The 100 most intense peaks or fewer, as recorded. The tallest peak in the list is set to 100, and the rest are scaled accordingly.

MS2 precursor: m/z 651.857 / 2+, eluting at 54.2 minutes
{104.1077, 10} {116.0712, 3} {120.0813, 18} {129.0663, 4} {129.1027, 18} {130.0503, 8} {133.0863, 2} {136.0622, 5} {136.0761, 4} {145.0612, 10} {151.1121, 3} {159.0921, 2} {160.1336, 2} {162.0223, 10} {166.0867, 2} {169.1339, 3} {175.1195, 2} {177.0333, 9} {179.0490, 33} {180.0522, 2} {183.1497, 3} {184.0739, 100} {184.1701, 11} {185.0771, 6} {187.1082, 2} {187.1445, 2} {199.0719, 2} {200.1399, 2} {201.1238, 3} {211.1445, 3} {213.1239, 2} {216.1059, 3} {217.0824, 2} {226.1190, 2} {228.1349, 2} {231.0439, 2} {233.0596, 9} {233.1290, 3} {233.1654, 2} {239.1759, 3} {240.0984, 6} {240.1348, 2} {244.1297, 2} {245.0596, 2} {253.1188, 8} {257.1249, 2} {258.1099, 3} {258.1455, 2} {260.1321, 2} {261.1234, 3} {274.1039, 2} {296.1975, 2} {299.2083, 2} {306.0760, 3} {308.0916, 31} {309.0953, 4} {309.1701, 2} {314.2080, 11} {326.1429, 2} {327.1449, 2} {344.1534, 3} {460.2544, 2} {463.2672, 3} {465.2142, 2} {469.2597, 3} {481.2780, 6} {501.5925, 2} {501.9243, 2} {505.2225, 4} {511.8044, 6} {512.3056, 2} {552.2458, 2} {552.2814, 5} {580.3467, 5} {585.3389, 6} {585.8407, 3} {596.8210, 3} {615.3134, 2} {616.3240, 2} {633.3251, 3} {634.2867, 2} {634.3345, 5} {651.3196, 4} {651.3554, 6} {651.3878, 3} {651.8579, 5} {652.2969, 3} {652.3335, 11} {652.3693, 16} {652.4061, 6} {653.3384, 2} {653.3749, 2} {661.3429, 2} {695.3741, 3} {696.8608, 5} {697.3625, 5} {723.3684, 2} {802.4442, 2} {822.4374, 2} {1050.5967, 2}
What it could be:
1. [Gln->pyro-Glu]-QQKLVDKNIFS (90%)
Chemical formula: C59H95N15O18
Calculated monoisotopic mass: 1301.6980 Da
Precursor neutral mass: 1301.699 Da
Stretches of unproven order: Q1-Q2, K3-L4, K7-N8, F10-S11
Labelled peaks:
120.0813: F immonium
253.1188: y2
240.0984: b2
481.2780: b4
651.8579: precursor^2+
580.3467: b5
469.2597: b8^2+
463.2672: b4-18
695.3741: b6
460.2544: b8-18^2+
1050.5967: b9
822.4374: y7
723.3684: y6

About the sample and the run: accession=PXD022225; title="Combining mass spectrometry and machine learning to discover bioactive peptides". The specimen is from Mus musculus. Take into account that no protease digestion was applied to these peptides. Fragmentation = HCD.